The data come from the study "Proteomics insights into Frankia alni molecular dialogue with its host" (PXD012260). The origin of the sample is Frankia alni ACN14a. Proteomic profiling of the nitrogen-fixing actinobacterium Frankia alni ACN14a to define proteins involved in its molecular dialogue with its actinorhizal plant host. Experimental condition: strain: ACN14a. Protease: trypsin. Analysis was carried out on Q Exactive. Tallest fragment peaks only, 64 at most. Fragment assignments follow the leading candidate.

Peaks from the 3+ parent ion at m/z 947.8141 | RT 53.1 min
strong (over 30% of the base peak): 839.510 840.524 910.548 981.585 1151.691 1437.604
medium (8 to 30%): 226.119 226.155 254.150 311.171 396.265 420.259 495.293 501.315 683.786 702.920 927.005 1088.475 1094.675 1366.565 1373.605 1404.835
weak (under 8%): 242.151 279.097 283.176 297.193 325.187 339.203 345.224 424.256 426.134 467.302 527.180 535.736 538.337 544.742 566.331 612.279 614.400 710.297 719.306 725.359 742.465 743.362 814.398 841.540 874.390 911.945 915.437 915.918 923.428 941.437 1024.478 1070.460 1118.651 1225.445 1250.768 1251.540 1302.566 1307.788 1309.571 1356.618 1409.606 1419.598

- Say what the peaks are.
  internal PQ 226.119; internal QI 242.151; internal PGV 254.150; internal YD 279.097; internal PGVG 311.171; internal APGV 325.187; internal PQI 339.203; y3 345.224; y8^2+ 420.259; internal PGVGL 424.256; internal M(+15.99)YD 426.134; internal PQIGV 495.293; y5 501.315; internal DTM(+15.99)Y 527.180; b9-H2O^2+ 535.736; b9^2+ 544.742; b5 612.279; y6 614.400; b11^2+ 683.786; y15^2+ 702.920; b12-H2O^2+ 710.297; b12^2+ 719.306; b6 725.359; y7 742.465; y8 839.510; b16^2+ 874.390; y9 910.548; b8-H2O 923.428; b8 941.437; y10 981.585; b9-CH4SO 1024.478; b9-H2O 1070.460; b9 1088.475; y11 1094.675; y12 1151.691; y13 1250.768; b10 1251.540; b11-CH4SO 1302.566; y14 1307.788; b11 1366.565; b12-CH4SO 1373.605; y15 1404.835; a12 1409.606; b12-H2O 1419.598; b12 1437.604

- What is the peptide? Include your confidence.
  LVHDM(+15.99)IDTM(+15.99)YDAPGVGLAAPQIGVGLR
Chance of being right: 99%